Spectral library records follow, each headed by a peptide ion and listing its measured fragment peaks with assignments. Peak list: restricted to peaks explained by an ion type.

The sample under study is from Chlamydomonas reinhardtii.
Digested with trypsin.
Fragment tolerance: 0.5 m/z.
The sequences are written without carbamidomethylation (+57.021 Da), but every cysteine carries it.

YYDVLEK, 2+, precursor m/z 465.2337
276.2 ... 2 <y2>
299.2 ... 61 <a2>
327.1 ... 21 <b2>
389.3 ... 5 <y3>
442.4 ... 10 <b3>
443.3 ... 4 <b3 isotope>
456.5 ... 17 <prec-H2O(2+)>
488.4 ... 8 <y4>
489.4 ... 2 <y4 isotope>
541.2 ... 2 <b4>
603.4 ... 100 <y5>
604.3 ... 33 <y5 isotope>
766.4 ... 20 <y6>
767.4 ... 9 <y6 isotope>
783.4 ... 2 <b6>
Probability correct: 99%